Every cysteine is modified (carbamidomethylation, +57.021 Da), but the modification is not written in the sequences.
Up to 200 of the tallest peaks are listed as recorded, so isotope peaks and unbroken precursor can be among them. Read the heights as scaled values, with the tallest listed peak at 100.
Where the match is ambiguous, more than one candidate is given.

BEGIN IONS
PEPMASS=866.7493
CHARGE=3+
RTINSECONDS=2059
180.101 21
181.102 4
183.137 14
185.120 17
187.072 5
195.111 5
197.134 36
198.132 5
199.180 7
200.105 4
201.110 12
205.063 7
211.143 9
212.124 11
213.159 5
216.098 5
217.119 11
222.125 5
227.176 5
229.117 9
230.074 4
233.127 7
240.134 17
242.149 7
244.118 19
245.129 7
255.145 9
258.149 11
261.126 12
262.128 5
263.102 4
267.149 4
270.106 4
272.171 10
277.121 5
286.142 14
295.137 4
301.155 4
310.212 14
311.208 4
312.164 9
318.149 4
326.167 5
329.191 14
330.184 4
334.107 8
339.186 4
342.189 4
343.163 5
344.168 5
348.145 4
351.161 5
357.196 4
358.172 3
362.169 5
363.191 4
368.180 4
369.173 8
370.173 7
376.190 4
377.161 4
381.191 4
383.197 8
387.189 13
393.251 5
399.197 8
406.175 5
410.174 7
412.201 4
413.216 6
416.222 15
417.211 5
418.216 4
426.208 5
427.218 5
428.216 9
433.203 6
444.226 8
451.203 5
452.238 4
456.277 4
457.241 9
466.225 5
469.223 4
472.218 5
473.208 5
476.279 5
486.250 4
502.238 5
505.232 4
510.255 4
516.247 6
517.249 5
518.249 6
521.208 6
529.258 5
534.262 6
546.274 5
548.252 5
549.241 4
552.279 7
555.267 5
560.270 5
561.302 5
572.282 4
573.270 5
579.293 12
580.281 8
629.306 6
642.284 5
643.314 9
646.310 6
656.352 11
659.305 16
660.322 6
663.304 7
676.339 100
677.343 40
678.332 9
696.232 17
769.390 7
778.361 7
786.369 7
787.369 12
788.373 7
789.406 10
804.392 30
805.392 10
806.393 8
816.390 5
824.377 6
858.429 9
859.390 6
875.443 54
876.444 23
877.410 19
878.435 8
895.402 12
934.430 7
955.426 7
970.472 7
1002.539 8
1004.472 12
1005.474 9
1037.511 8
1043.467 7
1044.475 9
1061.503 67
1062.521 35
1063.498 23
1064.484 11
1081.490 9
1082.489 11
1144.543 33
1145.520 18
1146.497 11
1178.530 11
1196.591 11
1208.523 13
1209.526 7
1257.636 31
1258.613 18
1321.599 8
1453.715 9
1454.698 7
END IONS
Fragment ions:
272.171 y2
329.191 y3
416.222 y4
579.293 y5
676.339 y6
804.392 y7
875.443 y8
1004.472 y9
1061.503 y10
1208.523 y11
1321.599 y12
258.149 b2
387.189 b3
534.262 b4
895.402 b7
1081.490 b8
1178.530 b9
255.145 y2-NH3
312.164 y3-NH3
399.197 y4-NH3
200.105 y4-NH3^2
659.305 y6-NH3
787.369 y7-NH3
1043.467 y10-H2O
1044.475 y10-NH3
240.134 b2-H2O
369.173 b3-H2O
516.247 b4-H2O
663.304 b5-H2O
877.410 b7-H2O
1063.498 b8-H2O
1064.484 b8-NH3
187.072 internal GE
205.063 internal M[Oxidation]G
213.159 internal VL
261.126 internal LM[Oxidation]
263.102 internal FD
310.212 internal PVL
318.149 internal LM[Oxidation]G
334.107 internal M[Oxidation]GE
362.169 internal FDV
548.252 internal FDVW
552.279 internal KEFF
262.128 internal LM[Oxidation] isotope
677.343 y6 isotope
788.373 y7-NH3 isotope
805.392 y7 isotope
806.393 y7 2nd isotope
876.444 y8 isotope
1005.474 y9 isotope
1082.489 b8 isotope
1209.526 y11 isotope
What it could be:
1. EKEFFDVWPVLM[Oxidation]GEAQPYSGPR 99%
PTMs: oxidation on M12; Theoretical neutral mass: 2597.2261 Da; Precursor mass error: +0.0 ppm; Explained intensity: 46%; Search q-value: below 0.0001; Taxon: Mus musculus; Order taken from the database: E1-K2, F5-V7, P21-R22

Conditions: Sampled organism(s): Mus musculus. The study asks how diabetes changes the retinal proteome and O-glycoproteome in mice. Retinas from streptozotocin-induced diabetic and vehicle-treated control mice were taken 12 weeks after injection and analysed by global GeLC-MS/MS proteomics, with a separate O-glycan enriched workflow. Sample details: strain: C57BL/6J; material: retina; extract: global proteome (no glycan enrichment). Digested with trypsin. These spectra were measured on LTQ Orbitrap Velos.